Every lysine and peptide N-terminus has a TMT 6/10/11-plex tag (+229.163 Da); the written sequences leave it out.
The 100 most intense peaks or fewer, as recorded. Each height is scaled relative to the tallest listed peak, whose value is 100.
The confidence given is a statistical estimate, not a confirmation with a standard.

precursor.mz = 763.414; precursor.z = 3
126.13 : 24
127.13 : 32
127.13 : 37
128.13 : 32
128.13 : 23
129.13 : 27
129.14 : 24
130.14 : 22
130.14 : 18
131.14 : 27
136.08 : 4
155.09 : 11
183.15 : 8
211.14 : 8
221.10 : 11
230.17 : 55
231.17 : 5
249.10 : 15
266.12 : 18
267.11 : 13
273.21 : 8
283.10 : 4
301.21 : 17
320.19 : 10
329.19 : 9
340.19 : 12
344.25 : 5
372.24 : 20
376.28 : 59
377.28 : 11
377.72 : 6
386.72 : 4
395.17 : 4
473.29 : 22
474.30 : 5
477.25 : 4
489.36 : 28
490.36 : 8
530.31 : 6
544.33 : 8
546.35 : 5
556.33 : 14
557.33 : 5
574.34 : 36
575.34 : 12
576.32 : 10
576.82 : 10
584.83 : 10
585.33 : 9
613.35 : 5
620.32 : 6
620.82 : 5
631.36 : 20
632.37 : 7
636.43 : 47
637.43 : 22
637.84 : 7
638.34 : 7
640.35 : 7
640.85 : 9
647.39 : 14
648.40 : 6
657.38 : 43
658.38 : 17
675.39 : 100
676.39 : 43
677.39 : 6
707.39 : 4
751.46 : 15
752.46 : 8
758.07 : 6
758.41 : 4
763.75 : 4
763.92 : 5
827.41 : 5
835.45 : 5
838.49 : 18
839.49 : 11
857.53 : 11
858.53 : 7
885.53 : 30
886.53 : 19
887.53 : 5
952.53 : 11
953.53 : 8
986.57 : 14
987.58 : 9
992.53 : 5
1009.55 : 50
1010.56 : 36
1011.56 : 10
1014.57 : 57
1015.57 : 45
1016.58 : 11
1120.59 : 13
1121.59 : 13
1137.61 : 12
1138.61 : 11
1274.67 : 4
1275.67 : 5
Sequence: AATTTPLEHQGNSDFLK - 99%
PTMs: only the fixed ones
Measured neutral mass: 2287.220 Da
Residues the ladder does not order: P6-L7
Annotated peaks: {"126.13": "reporter", "127.13": "reporter", "127.13": "reporter", "128.13": "reporter", "128.13": "reporter", "129.13": "reporter", "129.14": "reporter", "130.14": "reporter", "130.14": "reporter", "131.14": "reporter", "183.15": "int PL-CO", "211.14": "int PL", "230.17": "cleaved tag", "231.17": "cleaved tag M+1", "249.10": "int EH-H2O", "266.12": "int HQ", "267.11": "int EH", "273.21": "a1", "301.21": "b1", "340.19": "int PLE", "344.25": "a2", "372.24": "b2", "376.28": "y1", "377.28": "y1 M+1", "395.17": "int EHQ", "473.29": "b3", "474.30": "b3 M+1", "477.25": "int PLEH", "489.36": "y2", "490.36": "y2 M+1", "546.35": "a4", "556.33": "b4-H2O", "557.33": "b4-H2O M+1", "574.34": "b4", "575.34": "b4 M+1", "576.32": "b9++", "576.82": "b9++ M+1", "636.43": "y3", "637.43": "y3 M+1", "637.84": "y9++", "638.34": "y9++ M+1", "640.35": "b10++", "640.85": "b10++ M+1", "647.39": "a5", "648.40": "a5 M+1", "657.38": "b5-H2O", "658.38": "b5-H2O M+1", "675.39": "b5", "676.39": "b5 M+1", "677.39": "b5 M+2", "751.46": "y4", "752.46": "y4 M+1", "838.49": "y5", "839.49": "y5 M+1", "857.53": "a7", "858.53": "a7 M+1", "885.53": "b7", "886.53": "b7 M+1", "887.53": "b7 M+2", "952.53": "y6", "953.53": "y6 M+1", "986.57": "a8", "987.58": "a8 M+1", "992.53": "y7-NH3", "1009.55": "y7", "1010.56": "y7 M+1", "1011.56": "y7 M+2", "1014.57": "b8", "1015.57": "b8 M+1", "1016.58": "b8 M+2", "1120.59": "y8-NH3", "1121.59": "y8-NH3 M+1", "1137.61": "y8", "1138.61": "y8 M+1", "1274.67": "y9", "1275.67": "y9 M+1"}

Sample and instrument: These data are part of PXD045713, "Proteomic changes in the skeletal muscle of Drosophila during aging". Taxon: Drosophila melanogaster. Recorded for this sample: run type: fraction series; strain: w1118; material: thorax (skeletal muscle), male; mixed conditions: age 1 week and 8 weeks; fraction: 15. Proteolysis was carried out with trypsin. Fragmentation by HCD; spectra measured on Orbitrap Fusion.